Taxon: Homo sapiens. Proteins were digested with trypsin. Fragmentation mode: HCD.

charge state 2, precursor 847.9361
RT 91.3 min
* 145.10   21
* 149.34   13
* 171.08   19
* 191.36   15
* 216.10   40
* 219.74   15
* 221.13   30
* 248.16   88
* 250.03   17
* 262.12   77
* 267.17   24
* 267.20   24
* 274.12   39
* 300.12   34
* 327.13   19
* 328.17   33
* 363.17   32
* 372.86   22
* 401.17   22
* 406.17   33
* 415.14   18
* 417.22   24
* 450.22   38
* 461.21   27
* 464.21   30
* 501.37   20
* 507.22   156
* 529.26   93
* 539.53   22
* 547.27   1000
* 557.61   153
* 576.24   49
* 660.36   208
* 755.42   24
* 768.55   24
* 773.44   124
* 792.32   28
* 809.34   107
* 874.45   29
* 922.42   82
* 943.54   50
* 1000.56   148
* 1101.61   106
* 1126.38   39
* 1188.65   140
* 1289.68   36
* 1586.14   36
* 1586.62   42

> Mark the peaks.
* 216.10 = NT internal
* 248.16 = y2
* 262.12 = FN internal
* 274.12 = b2-H2O
* 300.12 = PSD internal
* 363.17 = FNT internal
* 401.17 = PSDT internal
* 406.17 = b3
* 450.22 = y4
* 507.22 = b4
* 529.26 = y5-H2O
* 547.27 = y5
* 576.24 = b5-H2O
* 660.36 = y6
* 755.42 = y7-H2O
* 773.44 = y7
* 792.32 = b8-NH3
* 809.34 = b8
* 922.42 = b9
* 943.54 = y9
* 1000.56 = y10
* 1101.61 = y11
* 1188.65 = y12
* 1289.68 = y13

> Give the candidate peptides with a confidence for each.
  [Carbamyl]-TFNTSTGGLLLPSDTK (prob. 99%)

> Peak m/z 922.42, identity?
m/z 922.42 is due to b9, that is, the first 9 residues (TFNTSTGGL), charge 1+.

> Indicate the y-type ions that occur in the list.
y2, y4, y5, y6, y7, y9, y10, y11, y12 and y13.

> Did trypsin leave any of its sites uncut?
Zero missed sites.